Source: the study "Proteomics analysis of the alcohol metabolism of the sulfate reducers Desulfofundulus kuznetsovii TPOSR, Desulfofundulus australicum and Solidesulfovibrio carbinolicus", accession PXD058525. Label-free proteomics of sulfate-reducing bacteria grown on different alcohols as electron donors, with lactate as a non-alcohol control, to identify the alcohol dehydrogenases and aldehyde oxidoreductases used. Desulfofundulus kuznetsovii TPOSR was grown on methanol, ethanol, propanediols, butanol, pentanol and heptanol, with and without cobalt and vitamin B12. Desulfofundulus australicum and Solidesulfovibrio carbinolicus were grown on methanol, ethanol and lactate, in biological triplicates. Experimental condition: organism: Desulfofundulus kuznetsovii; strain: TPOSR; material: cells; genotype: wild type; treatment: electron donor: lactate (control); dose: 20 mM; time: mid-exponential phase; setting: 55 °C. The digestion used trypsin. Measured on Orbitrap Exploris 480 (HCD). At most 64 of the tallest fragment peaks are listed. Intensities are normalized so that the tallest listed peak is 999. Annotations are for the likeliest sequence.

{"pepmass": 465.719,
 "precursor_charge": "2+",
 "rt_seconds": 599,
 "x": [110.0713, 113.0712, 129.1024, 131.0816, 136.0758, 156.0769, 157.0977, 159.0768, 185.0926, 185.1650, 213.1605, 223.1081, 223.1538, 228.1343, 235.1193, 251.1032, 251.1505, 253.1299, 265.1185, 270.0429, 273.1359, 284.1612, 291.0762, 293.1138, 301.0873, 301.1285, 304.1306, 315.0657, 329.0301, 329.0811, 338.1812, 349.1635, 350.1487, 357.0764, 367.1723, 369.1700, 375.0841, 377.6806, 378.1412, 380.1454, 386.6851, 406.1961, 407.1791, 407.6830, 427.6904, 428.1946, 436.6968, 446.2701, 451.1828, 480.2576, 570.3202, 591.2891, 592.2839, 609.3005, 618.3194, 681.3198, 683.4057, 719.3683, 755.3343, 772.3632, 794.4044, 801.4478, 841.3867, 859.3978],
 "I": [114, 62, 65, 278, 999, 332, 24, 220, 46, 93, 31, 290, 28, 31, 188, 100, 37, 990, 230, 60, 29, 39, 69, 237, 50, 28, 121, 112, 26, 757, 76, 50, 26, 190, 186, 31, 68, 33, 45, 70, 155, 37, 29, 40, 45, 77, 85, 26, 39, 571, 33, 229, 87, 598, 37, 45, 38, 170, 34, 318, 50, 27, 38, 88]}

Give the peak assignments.
imm. H	110.0713
a2	131.0816
imm. Y	136.0758
y1	156.0769
b2	159.0768
internal-SY-CO	223.1081
internal-IN	228.1343
y2-H2O	235.1193
internal-SY	251.1032
y2	253.1299
internal-YE-CO	265.1185
internal-YE	293.1138
b3-H2O	304.1306
y3-H2O	349.1635
y3-NH3	350.1487
y3	367.1723
y6-H2O²⁺	377.6806
internal-SYE	380.1454
y6²⁺	386.6851
internal-YEI	406.1961
b4	451.1828
y4	480.2576
y5-H2O	591.2891
y5	609.3005
y6-NH3	755.3343
y6	772.3632
y7-H2O	841.3867
y7	859.3978

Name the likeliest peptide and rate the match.
ASYEINPH 99%

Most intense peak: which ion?
The peak at m/z 136.0758 is the ion imm. Y, which here means the immonium ion of tyrosine.

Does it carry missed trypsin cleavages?
There are none.